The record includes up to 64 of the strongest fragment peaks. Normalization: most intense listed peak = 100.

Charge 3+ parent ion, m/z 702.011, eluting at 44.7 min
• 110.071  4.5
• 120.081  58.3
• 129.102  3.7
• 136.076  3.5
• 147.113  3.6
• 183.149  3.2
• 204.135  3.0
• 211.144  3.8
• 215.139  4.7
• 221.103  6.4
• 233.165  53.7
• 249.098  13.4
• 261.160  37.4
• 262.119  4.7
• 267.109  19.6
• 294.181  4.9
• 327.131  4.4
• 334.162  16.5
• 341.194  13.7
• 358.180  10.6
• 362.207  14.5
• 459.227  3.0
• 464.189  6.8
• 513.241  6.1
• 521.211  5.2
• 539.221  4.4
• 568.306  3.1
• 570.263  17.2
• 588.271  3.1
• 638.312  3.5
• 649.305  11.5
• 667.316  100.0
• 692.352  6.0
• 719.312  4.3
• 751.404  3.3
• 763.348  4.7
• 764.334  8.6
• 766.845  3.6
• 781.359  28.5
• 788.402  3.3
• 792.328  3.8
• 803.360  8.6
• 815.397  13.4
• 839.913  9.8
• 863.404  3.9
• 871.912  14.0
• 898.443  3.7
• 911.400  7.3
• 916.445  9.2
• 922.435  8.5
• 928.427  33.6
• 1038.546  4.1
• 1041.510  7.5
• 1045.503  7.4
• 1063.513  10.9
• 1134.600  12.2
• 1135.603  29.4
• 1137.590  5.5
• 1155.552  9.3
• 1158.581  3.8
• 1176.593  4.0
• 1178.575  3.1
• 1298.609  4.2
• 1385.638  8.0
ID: FLTPLM(ox)SE(me)NIFNPGGDHGK [very likely, 90%]
Modifications: oxidation on M6 and methylation on E8
Chemical formula: C94H142N24O29S
Monoisotopic mass: 2103.0095 Da
Measured neutral mass: 2103.011 Da
Residues whose order the peaks leave open: F1-L2, P4-L5, G15-D16
Peak assignments:
immonium H: 110.071
immonium F: 120.081
y1-H2O: 129.102
y1: 147.113
int(PL-CO): 183.149
y2: 204.135
int(PL): 211.144
int(LT): 215.139
a2: 233.165
b2: 261.160
int(FN): 262.119
int(PGGD): 327.131
y7++: 334.162
y3: 341.194
int(PLM(ox)): 358.180
b3: 362.207
int(TPLM(ox)): 459.227
int(PGGDH): 464.189
y5: 513.241
int(PGGDHG): 521.211
y6: 570.263
int(PLM(ox)SE(me)): 588.271
y7-H2O: 649.305
y7: 667.316
y8-H2O: 763.348
y8-NH3: 764.334
y14++: 766.845
y8: 781.359
b7-H2O: 788.402
y16-CH4SO++: 839.913
y16-NH3++: 863.404
y16++: 871.912
y9-NH3: 911.400
y17++: 922.435
y9: 928.427
y10: 1041.510
b9-H2O: 1045.503
b9: 1063.513
y11: 1155.552
b10-H2O: 1158.581
b10: 1176.593
y12: 1298.609
y13: 1385.638

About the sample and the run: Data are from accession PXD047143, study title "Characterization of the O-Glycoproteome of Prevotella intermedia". The material is from Prevotella intermedia ATCC 25611 = DSM 20706. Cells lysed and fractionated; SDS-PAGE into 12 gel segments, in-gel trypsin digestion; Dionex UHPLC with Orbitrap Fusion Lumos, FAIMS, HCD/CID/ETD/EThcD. Sample conditions: strain: ATCC 25611. Proteolytic enzyme: trypsin. The measurements were made on Orbitrap Fusion Lumos.